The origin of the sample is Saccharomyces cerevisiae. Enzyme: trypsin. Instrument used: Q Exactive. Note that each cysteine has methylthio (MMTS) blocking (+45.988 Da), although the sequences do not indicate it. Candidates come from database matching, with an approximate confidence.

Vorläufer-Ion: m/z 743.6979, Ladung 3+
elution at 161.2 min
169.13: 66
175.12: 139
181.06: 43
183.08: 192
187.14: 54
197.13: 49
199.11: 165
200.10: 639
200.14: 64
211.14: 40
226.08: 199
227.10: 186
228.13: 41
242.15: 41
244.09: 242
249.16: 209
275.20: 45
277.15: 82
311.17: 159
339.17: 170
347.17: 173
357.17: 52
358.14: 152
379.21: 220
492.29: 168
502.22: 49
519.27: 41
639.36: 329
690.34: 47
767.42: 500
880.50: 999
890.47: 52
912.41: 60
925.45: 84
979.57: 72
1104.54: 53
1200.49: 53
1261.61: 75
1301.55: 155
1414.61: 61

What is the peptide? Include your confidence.
AQFPNTSENM[Oxidation]NVLQFLGFR
Match probability: 99%
Other possibilities: n/a

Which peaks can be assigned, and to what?
* 175.12 = y_1
* 183.08 = b_2-17
* 200.10 = b_2
* 226.08 = int EN-18
* 242.15 = int LQ
* 244.09 = int EN
* 347.17 = b_3
* 379.21 = y_3
* 492.29 = y_4
* 639.36 = y_5
* 767.42 = y_6
* 880.50 = y_7
* 979.57 = y_8

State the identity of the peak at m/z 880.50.
The ion y_7 accounts for m/z 880.50: the last 7 residues (LQFLGFR), charge 1+.

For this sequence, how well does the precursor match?
Since the calculated m/z is 743.6968, the error works out to +1.5 ppm.

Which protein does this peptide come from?
Y' element ATP-dependent helicase YJL225C (YJL225C, P40889), residues 1404 to 1422; number of other genes with the same peptide: 14.